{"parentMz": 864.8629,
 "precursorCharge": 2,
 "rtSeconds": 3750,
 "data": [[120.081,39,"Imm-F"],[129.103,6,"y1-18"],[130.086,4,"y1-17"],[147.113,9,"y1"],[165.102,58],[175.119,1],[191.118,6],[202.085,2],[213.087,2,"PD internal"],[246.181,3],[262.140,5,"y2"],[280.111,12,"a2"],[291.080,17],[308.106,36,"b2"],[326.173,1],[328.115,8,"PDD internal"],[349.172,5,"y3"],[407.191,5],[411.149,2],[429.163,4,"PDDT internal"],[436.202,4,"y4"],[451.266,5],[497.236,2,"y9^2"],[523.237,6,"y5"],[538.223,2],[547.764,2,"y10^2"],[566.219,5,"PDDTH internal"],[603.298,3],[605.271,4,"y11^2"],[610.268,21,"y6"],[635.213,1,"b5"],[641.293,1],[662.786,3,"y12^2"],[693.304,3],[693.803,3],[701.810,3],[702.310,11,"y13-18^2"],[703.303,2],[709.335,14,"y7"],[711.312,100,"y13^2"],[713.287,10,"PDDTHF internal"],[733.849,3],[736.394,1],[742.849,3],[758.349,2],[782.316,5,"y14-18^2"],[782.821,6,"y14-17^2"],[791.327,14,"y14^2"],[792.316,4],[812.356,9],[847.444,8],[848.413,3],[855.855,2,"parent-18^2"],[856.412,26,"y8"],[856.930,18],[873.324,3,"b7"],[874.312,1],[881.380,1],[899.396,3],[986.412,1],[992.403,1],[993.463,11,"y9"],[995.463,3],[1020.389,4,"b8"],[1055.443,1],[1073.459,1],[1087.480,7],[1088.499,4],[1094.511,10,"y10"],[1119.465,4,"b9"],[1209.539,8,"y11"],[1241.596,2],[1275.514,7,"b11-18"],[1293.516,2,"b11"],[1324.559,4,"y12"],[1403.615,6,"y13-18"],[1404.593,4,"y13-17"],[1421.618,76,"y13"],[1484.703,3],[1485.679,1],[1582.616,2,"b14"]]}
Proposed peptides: {"FC(cam)PDDTHFVSSSSDK": 0.99}
Mods: carbamidomethylation on C2; Calculated mass: 1727.7097 Da; Intensity explained: 72%; Bonds covered: 14 of 14; Protein: Superkiller complex protein 8 (SKIC8, Q9GZS3); Residues: 240-254; Species: Homo sapiens; Order not fixed by the main ion series: none

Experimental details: The sample is from Homo sapiens. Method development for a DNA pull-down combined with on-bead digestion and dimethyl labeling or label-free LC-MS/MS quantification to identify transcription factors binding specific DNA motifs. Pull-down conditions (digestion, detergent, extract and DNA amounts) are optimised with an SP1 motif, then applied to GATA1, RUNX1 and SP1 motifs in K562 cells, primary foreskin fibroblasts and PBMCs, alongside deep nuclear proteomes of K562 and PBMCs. Sample details: material: peripheral blood mononuclear cell nuclear extract; treatment: none (nuclear proteome); extract: nuclear extract, FASP digest; method: label-free, SAX fractionation; fraction: SAX pH 6. MS/MS fragmentation: HCD.